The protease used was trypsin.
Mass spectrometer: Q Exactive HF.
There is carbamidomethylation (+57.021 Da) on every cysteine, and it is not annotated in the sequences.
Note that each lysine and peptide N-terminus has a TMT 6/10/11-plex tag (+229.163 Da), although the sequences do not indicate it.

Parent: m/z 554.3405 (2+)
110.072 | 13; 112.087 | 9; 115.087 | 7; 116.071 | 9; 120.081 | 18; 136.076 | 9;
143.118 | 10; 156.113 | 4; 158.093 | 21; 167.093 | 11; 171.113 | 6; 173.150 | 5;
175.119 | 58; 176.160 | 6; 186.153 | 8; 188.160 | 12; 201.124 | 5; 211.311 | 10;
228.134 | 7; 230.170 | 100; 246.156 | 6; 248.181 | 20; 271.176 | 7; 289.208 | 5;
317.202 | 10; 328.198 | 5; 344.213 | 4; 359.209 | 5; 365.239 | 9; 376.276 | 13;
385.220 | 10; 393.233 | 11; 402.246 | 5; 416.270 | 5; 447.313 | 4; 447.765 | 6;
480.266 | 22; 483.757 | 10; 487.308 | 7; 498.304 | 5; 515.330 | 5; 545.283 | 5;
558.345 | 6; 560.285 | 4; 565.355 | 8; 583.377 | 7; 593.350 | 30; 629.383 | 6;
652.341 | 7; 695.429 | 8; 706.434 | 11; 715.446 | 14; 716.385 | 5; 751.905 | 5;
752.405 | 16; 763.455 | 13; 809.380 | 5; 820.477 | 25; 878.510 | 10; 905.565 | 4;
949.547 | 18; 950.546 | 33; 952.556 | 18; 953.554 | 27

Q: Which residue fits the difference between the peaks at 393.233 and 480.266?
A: It works out to 87.033, which fits serine (S) (residue mass 87.032).

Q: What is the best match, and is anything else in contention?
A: YSLLGGLR
Estimated probability: 0.99
Other possibilities: -

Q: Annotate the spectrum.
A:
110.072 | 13 unassigned; 112.087 | 9 imm. R-17; 115.087 | 7 unassigned; 116.071 | 9 unassigned; 120.081 | 18 unassigned; 136.076 | 9 imm. Y;
143.118 | 10 unassigned; 156.113 | 4 unassigned; 158.093 | 21 y1-17; 167.093 | 11 unassigned; 171.113 | 6 unassigned; 173.150 | 5 unassigned;
175.119 | 58 y1; 176.160 | 6 unassigned; 186.153 | 8 unassigned; 188.160 | 12 unassigned; 201.124 | 5 unassigned; 211.311 | 10 unassigned;
228.134 | 7 internal LGG; 230.170 | 100 intact tag; 246.156 | 6 unassigned; 248.181 | 20 unassigned; 271.176 | 7 y2-17; 289.208 | 5 unassigned;
317.202 | 10 unassigned; 328.198 | 5 y3-17; 344.213 | 4 unassigned; 359.209 | 5 unassigned; 365.239 | 9 a1; 376.276 | 13 unassigned;
385.220 | 10 y4-17; 393.233 | 11 b1; 402.246 | 5 y4; 416.270 | 5 unassigned; 447.313 | 4 unassigned; 447.765 | 6 unassigned;
480.266 | 22 b2; 483.757 | 10 unassigned; 487.308 | 7 unassigned; 498.304 | 5 y5-17; 515.330 | 5 y5; 545.283 | 5 unassigned;
558.345 | 6 unassigned; 560.285 | 4 unassigned; 565.355 | 8 a3; 583.377 | 7 unassigned; 593.350 | 30 b3; 629.383 | 6 unassigned;
652.341 | 7 unassigned; 695.429 | 8 unassigned; 706.434 | 11 b4; 715.446 | 14 y7; 716.385 | 5 unassigned; 751.905 | 5 unassigned;
752.405 | 16 unassigned; 763.455 | 13 b5; 809.380 | 5 unassigned; 820.477 | 25 b6; 878.510 | 10 unassigned; 905.565 | 4 unassigned;
949.547 | 18 unassigned; 950.546 | 33 unassigned; 952.556 | 18 unassigned; 953.554 | 27 unassigned

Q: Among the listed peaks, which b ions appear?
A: b1, b2, b3, b4, b5 and b6.